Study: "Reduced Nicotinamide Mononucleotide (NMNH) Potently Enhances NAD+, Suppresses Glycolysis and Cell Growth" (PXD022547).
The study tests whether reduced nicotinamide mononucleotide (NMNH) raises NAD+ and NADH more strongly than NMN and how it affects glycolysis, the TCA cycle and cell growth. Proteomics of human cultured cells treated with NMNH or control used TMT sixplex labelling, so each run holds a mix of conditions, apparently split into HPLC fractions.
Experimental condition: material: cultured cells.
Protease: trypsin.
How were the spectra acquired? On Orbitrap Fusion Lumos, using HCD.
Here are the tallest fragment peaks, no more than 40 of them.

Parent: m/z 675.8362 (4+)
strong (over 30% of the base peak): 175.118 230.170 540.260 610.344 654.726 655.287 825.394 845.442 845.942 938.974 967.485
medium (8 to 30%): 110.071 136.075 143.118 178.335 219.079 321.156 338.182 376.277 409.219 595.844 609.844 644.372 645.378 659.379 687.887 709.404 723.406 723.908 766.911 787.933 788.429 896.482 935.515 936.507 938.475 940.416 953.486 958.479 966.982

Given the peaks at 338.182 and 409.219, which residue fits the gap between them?
Between the peaks lies a gap of 71.037, matching alanine (A), for which the residue mass is 71.037.

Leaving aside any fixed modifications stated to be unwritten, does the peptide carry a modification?
Yes. The peptide carries the following: a TMT 6/10/11-plex tag on K10.

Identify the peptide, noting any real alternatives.
GTGARPYTGK[TMT6plex]VGAEDADGIDMAYR, near certain

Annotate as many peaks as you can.
- 136.08: immonium Y
- 175.12: y1+
- 230.17: whole tag
- 321.16: y2-NH3+
- 338.18: y2+
- 409.22: y3+
- 540.26: y4+
- 609.84: b10++
- 610.34: b10++ isotope
- 655.29: y5+
- 659.38: b11++
- 687.89: b12++
- 723.41: b13++
- 723.91: b13++ isotope
- 787.93: b14++
- 788.43: b14++ isotope
- 825.39: y7+
- 845.44: b15++
- 845.94: b15++ isotope
- 938.48: b17++
- 938.97: b17++ isotope
- 940.42: y8+
- 958.48: b18-NH3++
- 966.98: b18++
- 967.49: b18++ isotope

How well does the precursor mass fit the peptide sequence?
Expected m/z 675.8367; deviation -0.7 ppm.